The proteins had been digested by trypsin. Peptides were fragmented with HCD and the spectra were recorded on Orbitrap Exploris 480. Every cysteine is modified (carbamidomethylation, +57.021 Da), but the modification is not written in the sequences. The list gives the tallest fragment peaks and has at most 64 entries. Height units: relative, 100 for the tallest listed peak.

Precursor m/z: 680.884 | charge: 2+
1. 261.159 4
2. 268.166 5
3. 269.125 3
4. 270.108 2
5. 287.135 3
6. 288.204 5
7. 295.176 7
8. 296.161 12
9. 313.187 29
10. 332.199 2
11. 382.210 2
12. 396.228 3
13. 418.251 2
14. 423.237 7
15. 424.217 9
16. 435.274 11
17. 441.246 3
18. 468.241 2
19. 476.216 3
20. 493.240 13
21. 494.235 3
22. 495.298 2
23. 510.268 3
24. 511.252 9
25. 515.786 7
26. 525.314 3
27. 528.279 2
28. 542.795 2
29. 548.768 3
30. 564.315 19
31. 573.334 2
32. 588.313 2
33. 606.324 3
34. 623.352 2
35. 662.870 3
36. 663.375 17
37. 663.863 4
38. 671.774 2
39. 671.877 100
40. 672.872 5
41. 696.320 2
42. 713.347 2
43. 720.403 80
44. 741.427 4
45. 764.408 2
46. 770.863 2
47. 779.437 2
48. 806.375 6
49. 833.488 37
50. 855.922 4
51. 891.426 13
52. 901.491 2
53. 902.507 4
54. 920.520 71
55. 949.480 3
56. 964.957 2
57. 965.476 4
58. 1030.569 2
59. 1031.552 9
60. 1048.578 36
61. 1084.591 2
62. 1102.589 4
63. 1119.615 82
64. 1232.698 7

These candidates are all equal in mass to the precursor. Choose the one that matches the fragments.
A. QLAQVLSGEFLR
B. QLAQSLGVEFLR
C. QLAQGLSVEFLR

Which one? B, QLAQSLGVEFLR.

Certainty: 99%
Peak annotations:
mz,ion
288.20,y(2)+
435.27,y(3)+
564.32,y(4)+
663.38,y(5)+
720.40,y(6)+
833.49,y(7)+
920.52,y(8)+
1048.58,y(9)+
1119.62,y(10)+
1232.70,y(11)+
313.19,b(3)+
441.25,b(4)+
528.28,b(5)+
902.51,y(8)-H2O+
1030.57,y(9)-H2O+
1031.55,y(9)-NH3+
515.79,y(9)-H2O++
1102.59,y(10)-NH3+
295.18,b(3)-H2O+
296.16,b(3)-NH3+
423.24,b(4)-H2O+
424.22,b(4)-NH3+
510.27,b(5)-H2O+
511.25,b(5)-NH3+
623.35,b(6)-H2O+
779.44,b(8)-H2O+
671.88,parent-H2O++
261.16,int. FL
269.13,int. AQS-H2O
287.14,int. AQS